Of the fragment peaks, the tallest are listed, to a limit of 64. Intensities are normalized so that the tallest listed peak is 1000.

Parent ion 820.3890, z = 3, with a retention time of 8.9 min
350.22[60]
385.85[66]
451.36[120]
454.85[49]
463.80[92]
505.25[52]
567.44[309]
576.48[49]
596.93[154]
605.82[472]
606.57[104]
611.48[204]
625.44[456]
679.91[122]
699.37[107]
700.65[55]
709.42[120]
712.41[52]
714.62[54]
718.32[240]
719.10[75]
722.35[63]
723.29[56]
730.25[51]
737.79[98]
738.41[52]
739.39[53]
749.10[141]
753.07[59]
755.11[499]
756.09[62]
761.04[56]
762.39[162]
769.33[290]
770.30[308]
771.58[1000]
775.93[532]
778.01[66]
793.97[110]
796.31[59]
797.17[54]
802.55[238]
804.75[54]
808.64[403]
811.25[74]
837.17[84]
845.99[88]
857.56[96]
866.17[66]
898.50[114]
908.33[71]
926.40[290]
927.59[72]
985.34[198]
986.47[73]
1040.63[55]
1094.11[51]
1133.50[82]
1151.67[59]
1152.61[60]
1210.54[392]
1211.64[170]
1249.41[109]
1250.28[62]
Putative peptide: [TMTpro]-AEGHASS[Phospho]PQPQSEGTC[Carbamidomethyl]K[TMTpro] [95%]
Modifications: a TMTpro tag on the N-terminus, phosphorylation on S7, carbamidomethylation on C16 and a TMTpro tag on K17
Calculated mass: 2458.1445 Da
Precursor error: +0.3 ppm
Matched intensity: 48%
Protein: Junctional cadherin 5-associated protein (Jcad, Q5DTX6)
Measured neutral mass: 2458.145 Da
Residues whose order the peaks leave open: A1-E2, G3-H4, P8-Q9, P10-Q11
Explained peaks:
* 350.22 = b4++
* 451.36 = y1
* 463.80 = b7-H3PO4++
* 505.25 = b2
* 576.48 = b9-H3PO4++
* 596.93 = y8-H2O++
* 605.82 = y8++
* 611.48 = y2
* 625.44 = b9++
* 699.37 = b4
* 709.42 = y10-H2O++
* 712.41 = y3
* 718.32 = y10++
* 737.79 = b11++
* 753.07 = y11-H3PO4++
* 769.33 = y4
* 770.30 = b5
* 796.31 = y12-H3PO4++
* 845.99 = b13++
* 857.56 = b6
* 898.50 = y5
* 926.40 = b7-H3PO4
* 927.59 = b7-H3PO4 13C
* 985.34 = y6
* 986.47 = y6 13C
* 1210.54 = y8
* 1211.64 = y8 13C
* 1249.41 = b9
* 1250.28 = b9 13C

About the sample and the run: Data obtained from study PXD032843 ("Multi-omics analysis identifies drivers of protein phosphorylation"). The biological source of the sample is Mus musculus. Experimental condition: strain: Collaborative Cross strains (mixed in multiplex); material: kidney; treatment: fasted 6 hours; extract: Fe-NTA phosphopeptide enrichment; multiplexed samples: male and female mice of 58 Collaborative Cross strains plus pooled reference. Peptides were produced with trypsin as the protease. Peptides were fragmented with CID. The fragment scans are low resolution (about ±0.5 m/z).